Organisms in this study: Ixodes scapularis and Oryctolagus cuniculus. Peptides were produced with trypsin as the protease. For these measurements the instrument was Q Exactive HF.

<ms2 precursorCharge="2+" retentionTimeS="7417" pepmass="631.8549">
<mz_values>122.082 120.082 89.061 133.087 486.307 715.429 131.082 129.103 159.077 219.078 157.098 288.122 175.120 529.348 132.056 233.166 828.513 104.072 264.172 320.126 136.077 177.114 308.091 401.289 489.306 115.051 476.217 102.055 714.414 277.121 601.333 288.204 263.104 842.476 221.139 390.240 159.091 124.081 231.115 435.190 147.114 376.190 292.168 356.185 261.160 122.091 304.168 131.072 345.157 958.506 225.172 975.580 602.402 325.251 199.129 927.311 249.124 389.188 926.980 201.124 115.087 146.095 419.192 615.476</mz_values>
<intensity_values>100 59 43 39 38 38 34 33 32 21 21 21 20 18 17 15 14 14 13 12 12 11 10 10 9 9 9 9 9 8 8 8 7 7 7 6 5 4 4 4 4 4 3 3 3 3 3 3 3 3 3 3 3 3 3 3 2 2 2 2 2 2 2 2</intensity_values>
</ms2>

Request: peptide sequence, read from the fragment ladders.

The uncharged mass of the precursor at m/z 631.8549 (2+) is 1261.695 Da.

The y ladder begins at 19.018 (water plus a proton) and is read from the C-terminus:
y1 175.120: +156.102 = R
y2 288.204: +113.084 = L/I
y3 401.289: +113.085 = L/I
y4 529.348: +128.059 = Q
y5 715.429: +186.081 = W
y6 828.513: +113.084 = L/I
y7 975.580: +147.067 = F
Taking the last y ion from MH+ leaves 287.12 = a mass that would fit M + R, or T + W

The b ions, taken from the N-terminus, build up from a proton (1.007):
b2 159.077: +158.070 = a mass that would fit A + S, or G + T
b3 288.122: +129.045 = E
b4 435.190: +147.068 = F

Combined: <158.070>EFLWQLLR. These steps give only the mass of each gap. Each L may be isoleucine.

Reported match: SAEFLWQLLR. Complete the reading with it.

Gap 158.070 -> SA (158.069)
Whole peptide: calculated 1261.682 Da, measured 1261.695.

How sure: 99%
Matched peaks: 102.055 (Imm-E), 120.082 (Imm-F), 131.082 (a2), 159.077 (b2), 159.091 (Imm-W), 175.120 (y1), 288.122 (b3), 288.204 (y2), 401.289 (y3), 435.190 (b4), 529.348 (y4), 715.429 (y5), 828.513 (y6), 975.580 (y7)